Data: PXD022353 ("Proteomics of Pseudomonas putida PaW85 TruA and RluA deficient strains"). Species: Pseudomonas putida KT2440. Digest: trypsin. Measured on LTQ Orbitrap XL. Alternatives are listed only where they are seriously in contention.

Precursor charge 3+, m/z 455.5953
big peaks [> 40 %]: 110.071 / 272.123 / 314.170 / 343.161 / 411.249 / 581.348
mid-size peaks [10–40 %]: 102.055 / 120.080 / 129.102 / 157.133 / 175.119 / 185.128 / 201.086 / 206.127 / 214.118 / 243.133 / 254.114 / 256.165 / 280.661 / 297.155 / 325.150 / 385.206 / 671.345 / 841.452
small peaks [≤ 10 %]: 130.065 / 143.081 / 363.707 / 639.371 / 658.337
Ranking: {"SGLREQLGIHVR": "99%"}
Calculated monoisotopic mass: 1363.7684 Da | Precursor error: -3.2 ppm | Explained intensity: 35% | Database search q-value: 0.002 | Precursor neutral mass: 1363.764 Da
Explained peaks: 175.119 [y1]; 411.249 [y3]; 206.127 [y3^2]; 581.348 [y5]; 639.371 [y11^2]; 671.345 [b6]; 841.452 [b8]; 102.055 [imm. E]; 110.071 [imm. H]